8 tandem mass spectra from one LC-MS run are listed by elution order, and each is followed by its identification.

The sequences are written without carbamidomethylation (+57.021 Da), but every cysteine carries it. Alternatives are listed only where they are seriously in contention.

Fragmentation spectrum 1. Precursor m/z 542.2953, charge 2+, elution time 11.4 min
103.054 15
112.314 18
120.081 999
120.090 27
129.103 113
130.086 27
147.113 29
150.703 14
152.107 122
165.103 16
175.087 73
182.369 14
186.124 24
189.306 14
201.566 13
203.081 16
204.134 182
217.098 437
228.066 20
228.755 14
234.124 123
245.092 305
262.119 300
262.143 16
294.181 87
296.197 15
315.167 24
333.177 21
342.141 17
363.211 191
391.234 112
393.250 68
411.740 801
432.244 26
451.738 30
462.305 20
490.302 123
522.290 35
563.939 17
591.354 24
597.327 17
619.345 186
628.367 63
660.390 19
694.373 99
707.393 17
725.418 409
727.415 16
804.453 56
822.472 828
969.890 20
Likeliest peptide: FNPPK[Crotonyl]VEGK
Confidence: 0.99
Molecular formula: C51H78N12O14 | Calculated monoisotopic mass: 1082.5760 Da | Species: Escherichia coli | Observed mass: 1082.576 Da
What each peak is:
103.054 15 ?
112.314 18 ?
120.081 999 imm F
120.090 27 ?
129.103 113 y1-18
130.086 27 y1-17
147.113 29 y1
150.703 14 ?
152.107 122 ?
165.103 16 ?
175.087 73 ?
182.369 14 ?
186.124 24 y2-18
189.306 14 ?
201.566 13 ?
203.081 16 ?
204.134 182 y2
217.098 437 ?
228.066 20 ?
228.755 14 ?
234.124 123 a2
245.092 305 b2-17
262.119 300 b2
262.143 16 ?
294.181 87 internal PK[Crotonyl]
296.197 15 internal K[Crotonyl]V
315.167 24 y3-18
333.177 21 y3
342.141 17 b3-17
363.211 191 y6(2+)
391.234 112 internal PPK[Crotonyl]
393.250 68 internal PK[Crotonyl]V
411.740 801 y7(2+)
432.244 26 y4
451.738 30 ?
462.305 20 ?
490.302 123 internal PPK[Crotonyl]V
522.290 35 internal PK[Crotonyl]VE
563.939 17 ?
591.354 24 ?
597.327 17 ?
619.345 186 internal PPK[Crotonyl]VE
628.367 63 y5
660.390 19 ?
694.373 99 ?
707.393 17 ?
725.418 409 y6
727.415 16 ?
804.453 56 y7-18
822.472 828 y7
969.890 20 ?

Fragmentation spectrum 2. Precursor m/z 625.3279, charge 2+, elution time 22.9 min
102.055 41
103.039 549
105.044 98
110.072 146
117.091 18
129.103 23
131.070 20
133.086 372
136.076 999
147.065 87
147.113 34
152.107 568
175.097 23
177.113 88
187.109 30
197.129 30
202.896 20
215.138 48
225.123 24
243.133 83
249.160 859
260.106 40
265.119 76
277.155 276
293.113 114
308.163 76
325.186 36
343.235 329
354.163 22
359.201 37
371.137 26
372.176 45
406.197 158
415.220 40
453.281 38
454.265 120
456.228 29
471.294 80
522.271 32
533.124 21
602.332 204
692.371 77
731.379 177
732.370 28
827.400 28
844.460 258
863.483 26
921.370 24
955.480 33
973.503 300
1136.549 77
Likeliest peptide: LYELEMQK[Crotonyl]K
Confidence: 0.98
Molecular formula: C57H92N12O17S | Calculated monoisotopic mass: 1248.6424 Da | Species: Escherichia coli | Observed mass: 1248.641 Da
What each peak is:
102.055 41 imm E
103.039 549 ?
105.044 98 ?
110.072 146 ?
117.091 18 ?
129.103 23 y1-18
131.070 20 ?
133.086 372 ?
136.076 999 imm Y
147.065 87 ?
147.113 34 y1
152.107 568 ?
175.097 23 ?
177.113 88 ?
187.109 30 ?
197.129 30 ?
202.896 20 ?
215.138 48 internal EL-28
225.123 24 internal EL-18
243.133 83 internal EL
249.160 859 a2
260.106 40 internal MQ
265.119 76 internal YE-28
277.155 276 b2
293.113 114 internal YE
308.163 76 ?
325.186 36 internal QK[Crotonyl]
343.235 329 y2
354.163 22 ?
359.201 37 ?
371.137 26 ?
372.176 45 internal ELE
406.197 158 b3
415.220 40 ?
453.281 38 y3-18
454.265 120 y3-17
456.228 29 internal MQK[Crotonyl]
471.294 80 y3
522.271 32 ?
533.124 21 ?
602.332 204 y4
692.371 77 ?
731.379 177 y5
732.370 28 ?
827.400 28 ?
844.460 258 y6
863.483 26 ?
921.370 24 ?
955.480 33 ?
973.503 300 y7
1136.549 77 ?

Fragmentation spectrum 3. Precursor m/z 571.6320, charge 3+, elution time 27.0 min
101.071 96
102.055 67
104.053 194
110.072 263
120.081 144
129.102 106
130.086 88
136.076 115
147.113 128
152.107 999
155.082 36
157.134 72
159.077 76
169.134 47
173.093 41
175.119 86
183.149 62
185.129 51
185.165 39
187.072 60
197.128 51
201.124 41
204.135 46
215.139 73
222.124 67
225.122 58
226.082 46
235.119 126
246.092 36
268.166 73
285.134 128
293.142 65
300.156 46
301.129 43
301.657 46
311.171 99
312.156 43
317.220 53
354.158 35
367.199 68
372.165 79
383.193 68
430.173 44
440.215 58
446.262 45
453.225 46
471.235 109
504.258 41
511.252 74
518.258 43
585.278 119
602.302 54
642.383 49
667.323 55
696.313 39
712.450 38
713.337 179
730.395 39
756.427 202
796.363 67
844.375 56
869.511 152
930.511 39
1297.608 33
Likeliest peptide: HFSVNQMINK[Crotonyl]EAVK
Confidence: 0.99
Molecular formula: C76H121N21O22S | Calculated monoisotopic mass: 1711.8716 Da | Species: Escherichia coli | Observed mass: 1711.874 Da
What each peak is:
101.071 96 imm Q
102.055 67 imm E
104.053 194 imm M
110.072 263 imm H
120.081 144 imm F
129.102 106 y1-18
130.086 88 y1-17
136.076 115 ?
147.113 128 y1
152.107 999 ?
155.082 36 ?
157.134 72 ?
159.077 76 ?
169.134 47 ?
173.093 41 ?
175.119 86 ?
183.149 62 ?
185.129 51 ?
185.165 39 ?
187.072 60 ?
197.128 51 ?
201.124 41 ?
204.135 46 ?
215.139 73 ?
222.124 67 ?
225.122 58 ?
226.082 46 ?
235.119 126 ?
246.092 36 ?
268.166 73 ?
285.134 128 b2
293.142 65 b5(2+)
300.156 46 internal EAV
301.129 43 ?
301.657 46 ?
311.171 99 ?
312.156 43 ?
317.220 53 y3
354.158 35 b3-18
367.199 68 ?
372.165 79 b3
383.193 68 ?
430.173 44 ?
440.215 58 internal NK[Crotonyl]E
446.262 45 y4
453.225 46 b4-18
471.235 109 b4
504.258 41 ?
511.252 74 internal NK[Crotonyl]EA
518.258 43 ?
585.278 119 b5
602.302 54 ?
642.383 49 y5
667.323 55 ?
696.313 39 b6-17
712.450 38 ?
713.337 179 b6
730.395 39 ?
756.427 202 y6
796.363 67 ?
844.375 56 b7
869.511 152 y7
930.511 39 ?
1297.608 33 ?

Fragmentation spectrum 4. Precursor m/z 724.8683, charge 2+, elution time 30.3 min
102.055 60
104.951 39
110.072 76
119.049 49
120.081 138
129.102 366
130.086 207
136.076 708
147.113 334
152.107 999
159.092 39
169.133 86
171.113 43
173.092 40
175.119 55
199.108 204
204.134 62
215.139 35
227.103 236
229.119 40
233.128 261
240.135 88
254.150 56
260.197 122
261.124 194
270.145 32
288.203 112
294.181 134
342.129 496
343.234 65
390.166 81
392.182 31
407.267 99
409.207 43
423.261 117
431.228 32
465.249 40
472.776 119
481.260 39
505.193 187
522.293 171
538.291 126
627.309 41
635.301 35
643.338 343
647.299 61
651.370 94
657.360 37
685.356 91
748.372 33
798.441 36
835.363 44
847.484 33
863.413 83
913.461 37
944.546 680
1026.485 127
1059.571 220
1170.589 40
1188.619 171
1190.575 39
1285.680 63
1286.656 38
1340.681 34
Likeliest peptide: YPEDPK[Crotonyl]LDYIK
Confidence: 0.99
Molecular formula: C69H101N13O21 | Calculated monoisotopic mass: 1447.7235 Da | Species: Escherichia coli | Observed mass: 1447.722 Da
What each peak is:
102.055 60 imm E
104.951 39 ?
110.072 76 ?
119.049 49 ?
120.081 138 ?
129.102 366 y1-18
130.086 207 y1-17
136.076 708 imm Y
147.113 334 y1
152.107 999 ?
159.092 39 ?
169.133 86 ?
171.113 43 ?
173.092 40 ?
175.119 55 ?
199.108 204 internal PE-28
204.134 62 ?
215.139 35 ?
227.103 236 internal PE
229.119 40 internal LD
233.128 261 a2
240.135 88 ?
254.150 56 ?
260.197 122 y2
261.124 194 b2
270.145 32 ?
288.203 112 ?
294.181 134 internal PK[Crotonyl]
342.129 496 internal PED
343.234 65 ?
390.166 81 b3
392.182 31 internal LDY
407.267 99 internal PK[Crotonyl]L
409.207 43 internal DPK[Crotonyl]
423.261 117 y3
431.228 32 ?
465.249 40 ?
472.776 119 y7(2+)
481.260 39 ?
505.193 187 b4
522.293 171 internal DPK[Crotonyl]L
538.291 126 y4
627.309 41 ?
635.301 35 internal PEDPK[Crotonyl]
643.338 343 y10(2+)
647.299 61 ?
651.370 94 y5
657.360 37 ?
685.356 91 internal PK[Crotonyl]LDY
748.372 33 ?
798.441 36 internal PK[Crotonyl]LDYI
835.363 44 ?
847.484 33 y6
863.413 83 ?
913.461 37 ?
944.546 680 y7
1026.485 127 b8
1059.571 220 y8
1170.589 40 ?
1188.619 171 y9
1190.575 39 ?
1285.680 63 y10
1286.656 38 ?
1340.681 34 ?

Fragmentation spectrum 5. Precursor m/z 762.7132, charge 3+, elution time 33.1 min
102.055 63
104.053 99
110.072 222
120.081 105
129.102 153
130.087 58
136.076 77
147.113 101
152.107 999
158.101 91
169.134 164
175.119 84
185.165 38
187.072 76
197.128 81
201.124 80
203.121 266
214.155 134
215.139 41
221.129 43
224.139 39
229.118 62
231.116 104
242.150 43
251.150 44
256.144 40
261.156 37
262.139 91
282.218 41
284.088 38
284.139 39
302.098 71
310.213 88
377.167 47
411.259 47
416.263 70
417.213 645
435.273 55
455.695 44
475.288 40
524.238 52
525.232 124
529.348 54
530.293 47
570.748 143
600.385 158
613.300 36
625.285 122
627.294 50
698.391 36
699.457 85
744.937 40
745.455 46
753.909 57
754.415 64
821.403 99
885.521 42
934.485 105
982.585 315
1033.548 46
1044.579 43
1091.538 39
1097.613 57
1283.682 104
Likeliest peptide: MVTFHTNHGDIVIK[Crotonyl]TFDDK
Confidence: 0.99
Molecular formula: C103H156N26O31S | Calculated monoisotopic mass: 2285.1151 Da | Species: Escherichia coli | Observed mass: 2285.118 Da
What each peak is:
102.055 63 ?
104.053 99 imm M
110.072 222 imm H
120.081 105 imm F
129.102 153 y1-18
130.087 58 y1-17
136.076 77 ?
147.113 101 y1
152.107 999 ?
158.101 91 ?
169.134 164 ?
175.119 84 ?
185.165 38 ?
187.072 76 ?
197.128 81 ?
201.124 80 ?
203.121 266 a2
214.155 134 ?
215.139 41 ?
221.129 43 ?
224.139 39 ?
229.118 62 ?
231.116 104 b2
242.150 43 ?
251.150 44 ?
256.144 40 ?
261.156 37 ?
262.139 91 y2
282.218 41 ?
284.088 38 ?
284.139 39 ?
302.098 71 ?
310.213 88 ?
377.167 47 y3
411.259 47 internal IK[Crotonyl]T
416.263 70 ?
417.213 645 ?
435.273 55 ?
455.695 44 ?
475.288 40 ?
524.238 52 y4
525.232 124 ?
529.348 54 ?
530.293 47 ?
570.748 143 b10(2+)
600.385 158 ?
613.300 36 ?
625.285 122 y5
627.294 50 b11(2+)
698.391 36 ?
699.457 85 ?
744.937 40 ?
745.455 46 ?
753.909 57 ?
754.415 64 ?
821.403 99 y6
885.521 42 ?
934.485 105 y7
982.585 315 ?
1033.548 46 y8
1044.579 43 ?
1091.538 39 ?
1097.613 57 ?
1283.682 104 ?

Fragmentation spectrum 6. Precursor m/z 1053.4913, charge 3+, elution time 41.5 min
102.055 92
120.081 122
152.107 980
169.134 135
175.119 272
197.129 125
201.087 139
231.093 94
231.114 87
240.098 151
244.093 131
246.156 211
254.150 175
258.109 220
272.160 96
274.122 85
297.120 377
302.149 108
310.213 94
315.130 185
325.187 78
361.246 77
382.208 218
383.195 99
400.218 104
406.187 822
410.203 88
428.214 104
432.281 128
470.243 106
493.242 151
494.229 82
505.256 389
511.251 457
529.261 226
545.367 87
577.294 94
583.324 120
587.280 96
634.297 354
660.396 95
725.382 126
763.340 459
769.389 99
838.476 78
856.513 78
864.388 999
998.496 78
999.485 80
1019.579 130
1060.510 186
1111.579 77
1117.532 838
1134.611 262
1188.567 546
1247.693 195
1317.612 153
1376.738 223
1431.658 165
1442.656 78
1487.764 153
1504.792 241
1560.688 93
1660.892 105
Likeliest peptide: EQGLTPVLCIGETEAENEAGK[Crotonyl]TEEVCAR
Confidence: 0.99
Molecular formula: C130H212N36O51S2 | Calculated monoisotopic mass: 3157.4544 Da | Species: Escherichia coli | Observed mass: 3157.452 Da
What each peak is:
102.055 92 a1
120.081 122 ?
152.107 980 ?
169.134 135 internal PV-28
175.119 272 y1
197.129 125 internal PV
201.087 139 internal EA
231.093 94 ?
231.114 87 ?
240.098 151 b2-18
244.093 131 internal EN
246.156 211 y2
254.150 175 internal GK[Crotonyl]
258.109 220 b2
272.160 96 internal GLT
274.122 85 internal LC
297.120 377 b3-18
302.149 108 ?
310.213 94 internal PVL
315.130 185 b3
325.187 78 internal AGK[Crotonyl]
361.246 77 ?
382.208 218 ?
383.195 99 ?
400.218 104 a4
406.187 822 y3
410.203 88 b4-18
428.214 104 b4
432.281 128 ?
470.243 106 internal PVLC
493.242 151 ?
494.229 82 ?
505.256 389 y4
511.251 457 b5-18
529.261 226 b5
545.367 87 ?
577.294 94 ?
583.324 120 internal PVLCI
587.280 96 ?
634.297 354 y5
660.396 95 ?
725.382 126 b7
763.340 459 y6
769.389 99 ?
838.476 78 ?
856.513 78 ?
864.388 999 y7
998.496 78 b9
999.485 80 ?
1019.579 130 ?
1060.510 186 y8
1111.579 77 b10
1117.532 838 y9
1134.611 262 ?
1188.567 546 y10
1247.693 195 ?
1317.612 153 y11
1376.738 223 ?
1431.658 165 y12
1442.656 78 ?
1487.764 153 ?
1504.792 241 ?
1560.688 93 y13
1660.892 105 ?

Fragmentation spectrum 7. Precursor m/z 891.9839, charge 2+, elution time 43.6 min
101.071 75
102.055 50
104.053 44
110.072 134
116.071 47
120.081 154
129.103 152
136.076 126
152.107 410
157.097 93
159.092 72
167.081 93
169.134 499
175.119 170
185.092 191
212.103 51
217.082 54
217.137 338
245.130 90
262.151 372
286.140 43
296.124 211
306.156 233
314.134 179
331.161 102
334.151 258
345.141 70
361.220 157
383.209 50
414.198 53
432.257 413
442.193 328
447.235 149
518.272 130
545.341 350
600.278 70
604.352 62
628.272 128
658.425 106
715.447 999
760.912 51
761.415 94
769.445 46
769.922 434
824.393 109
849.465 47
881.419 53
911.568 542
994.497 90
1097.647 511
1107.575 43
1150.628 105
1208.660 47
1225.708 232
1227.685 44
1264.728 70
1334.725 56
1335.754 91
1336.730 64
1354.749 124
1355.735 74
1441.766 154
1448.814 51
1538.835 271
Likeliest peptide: LMPSEQWK[Crotonyl]GIIAVSR
Confidence: 0.99
Molecular formula: C81H131N21O22S | Calculated monoisotopic mass: 1781.9498 Da | Species: Escherichia coli | Observed mass: 1781.953 Da
What each peak is:
101.071 75 imm Q
102.055 50 imm E
104.053 44 imm M
110.072 134 ?
116.071 47 ?
120.081 154 ?
129.103 152 ?
136.076 126 ?
152.107 410 ?
157.097 93 internal PS-28
159.092 72 imm W
167.081 93 internal PS-18
169.134 499 ?
175.119 170 y1
185.092 191 internal PS
212.103 51 ?
217.082 54 internal SE
217.137 338 a2
245.130 90 b2
262.151 372 y2
286.140 43 ?
296.124 211 internal PSE-18
306.156 233 ?
314.134 179 internal PSE
331.161 102 ?
334.151 258 ?
345.141 70 internal SEQ
361.220 157 y3
383.209 50 internal WK[Crotonyl]
414.198 53 ?
432.257 413 y4
442.193 328 internal PSEQ
447.235 149 ?
518.272 130 ?
545.341 350 y5
600.278 70 ?
604.352 62 y10-18(2+)
628.272 128 internal PSEQW
658.425 106 y6
715.447 999 y7
760.912 51 y13-18(2+)
761.415 94 b13(2+)
769.445 46 ?
769.922 434 y13(2+)
824.393 109 internal PSEQWK[Crotonyl]
849.465 47 ?
881.419 53 ?
911.568 542 y8
994.497 90 ?
1097.647 511 y9
1107.575 43 ?
1150.628 105 ?
1208.660 47 ?
1225.708 232 y10
1227.685 44 ?
1264.728 70 ?
1334.725 56 ?
1335.754 91 ?
1336.730 64 y11-18
1354.749 124 y11
1355.735 74 ?
1441.766 154 ?
1448.814 51 ?
1538.835 271 y13

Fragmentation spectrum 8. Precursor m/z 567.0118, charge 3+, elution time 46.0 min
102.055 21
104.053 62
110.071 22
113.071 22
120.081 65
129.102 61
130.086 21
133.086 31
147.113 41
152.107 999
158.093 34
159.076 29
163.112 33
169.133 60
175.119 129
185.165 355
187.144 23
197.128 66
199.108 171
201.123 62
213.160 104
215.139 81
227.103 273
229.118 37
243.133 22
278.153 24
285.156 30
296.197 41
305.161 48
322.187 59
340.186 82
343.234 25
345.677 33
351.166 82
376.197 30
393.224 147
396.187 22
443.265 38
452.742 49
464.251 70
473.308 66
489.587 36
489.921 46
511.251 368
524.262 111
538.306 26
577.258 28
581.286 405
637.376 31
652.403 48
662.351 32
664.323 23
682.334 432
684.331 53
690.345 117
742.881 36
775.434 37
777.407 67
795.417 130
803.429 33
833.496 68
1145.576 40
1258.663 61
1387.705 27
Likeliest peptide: K[Crotonyl]LDVKITPVVFIMK
Confidence: 0.85
Molecular formula: C82H139N17O19S | Calculated monoisotopic mass: 1698.0154 Da | Species: Escherichia coli | Observed mass: 1698.014 Da
What each peak is:
102.055 21 ?
104.053 62 imm M
110.071 22 ?
113.071 22 ?
120.081 65 imm F
129.102 61 y1-18
130.086 21 y1-17
133.086 31 ?
147.113 41 y1
152.107 999 ?
158.093 34 ?
159.076 29 ?
163.112 33 ?
169.133 60 a1
175.119 129 ?
185.165 355 ?
187.144 23 ?
197.128 66 ?
199.108 171 ?
201.123 62 ?
213.160 104 ?
215.139 81 ?
227.103 273 ?
229.118 37 ?
243.133 22 ?
278.153 24 y2
285.156 30 ?
296.197 41 ?
305.161 48 ?
322.187 59 ?
340.186 82 ?
343.234 25 ?
345.677 33 ?
351.166 82 ?
376.197 30 ?
393.224 147 ?
396.187 22 ?
443.265 38 ?
452.742 49 ?
464.251 70 ?
473.308 66 ?
489.587 36 ?
489.921 46 ?
511.251 368 ?
524.262 111 ?
538.306 26 y4
577.258 28 ?
581.286 405 ?
637.376 31 y5
652.403 48 b5
662.351 32 ?
664.323 23 ?
682.334 432 ?
684.331 53 ?
690.345 117 ?
742.881 36 ?
775.434 37 ?
777.407 67 ?
795.417 130 ?
803.429 33 ?
833.496 68 y7
1145.576 40 ?
1258.663 61 ?
1387.705 27 ?

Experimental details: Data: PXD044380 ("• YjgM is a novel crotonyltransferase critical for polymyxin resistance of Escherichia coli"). Species: Escherichia coli. Experimental condition: material: whole-cell protein; genotype: wild type; extract: crotonyl-lysine peptide enrichment. Cleaved with trypsin. The instrument in this experiment was Q Exactive; ions were fragmented by HCD.